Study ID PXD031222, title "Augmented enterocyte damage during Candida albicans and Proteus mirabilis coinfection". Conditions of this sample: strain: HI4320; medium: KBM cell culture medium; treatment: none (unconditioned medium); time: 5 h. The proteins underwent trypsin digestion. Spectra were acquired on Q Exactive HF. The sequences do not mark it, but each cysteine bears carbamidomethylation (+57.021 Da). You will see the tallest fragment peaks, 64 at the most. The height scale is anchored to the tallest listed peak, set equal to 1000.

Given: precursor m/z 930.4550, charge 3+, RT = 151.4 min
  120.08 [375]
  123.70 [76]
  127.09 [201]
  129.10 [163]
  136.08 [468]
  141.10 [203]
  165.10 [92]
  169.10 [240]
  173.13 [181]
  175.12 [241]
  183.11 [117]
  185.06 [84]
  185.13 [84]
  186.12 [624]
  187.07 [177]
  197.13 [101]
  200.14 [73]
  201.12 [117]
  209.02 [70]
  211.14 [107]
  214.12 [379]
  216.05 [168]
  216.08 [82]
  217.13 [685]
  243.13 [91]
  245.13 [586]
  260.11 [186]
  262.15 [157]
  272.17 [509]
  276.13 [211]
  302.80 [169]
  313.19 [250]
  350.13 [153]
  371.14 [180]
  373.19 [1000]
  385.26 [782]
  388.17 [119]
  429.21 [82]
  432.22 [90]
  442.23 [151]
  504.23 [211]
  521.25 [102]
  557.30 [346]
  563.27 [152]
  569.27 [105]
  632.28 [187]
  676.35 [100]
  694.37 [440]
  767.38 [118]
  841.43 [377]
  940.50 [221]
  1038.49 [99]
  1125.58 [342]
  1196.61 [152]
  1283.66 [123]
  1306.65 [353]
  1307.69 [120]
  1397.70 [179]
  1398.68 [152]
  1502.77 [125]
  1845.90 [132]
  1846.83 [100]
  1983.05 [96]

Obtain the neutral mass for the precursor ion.
Taking the proton mass 1.00728 off the m/z and then multiplying by 3 gives 2788.343 Da.

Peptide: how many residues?
Number of residues: 25.

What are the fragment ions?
[(175.12, "y1"), (272.17, "y2"), (385.26, "y3"), (557.30, "y5"), (694.37, "y6"), (841.43, "y7"), (940.50, "y8"), (1125.58, "y10"), (1196.61, "y11"), (1283.66, "y12"), (1397.70, "y13"), (1845.90, "y17"), (214.12, "b2"), (676.35, "y6-H2O"), (569.27, "b5-NH3"), (186.12, "a2"), (187.07, "int. GE"), (197.13, "int. VP"), (211.14, "int. IP"), (217.13, "int. PF-CO"), (245.13, "int. PF"), (260.11, "int. QM"), (276.13, "int. FQ"), (350.13, "int. GEY"), (373.19, "int. PFQ"), (388.17, "int. QMQ"), (432.22, "int. GQVF"), (504.23, "int. PFQM"), (632.28, "int. PFQMQ"), (120.08, "immonium F"), (136.08, "immonium Y")]

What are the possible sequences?
NVPFQMQVGEYVNSAGQVFHGDIPR (confidence 99%)

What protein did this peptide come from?
PTS system glucose-specific EIICB component (ptsG, B4F2E0, Proteus mirabilis), residues 215 to 239.

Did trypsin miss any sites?
It has none.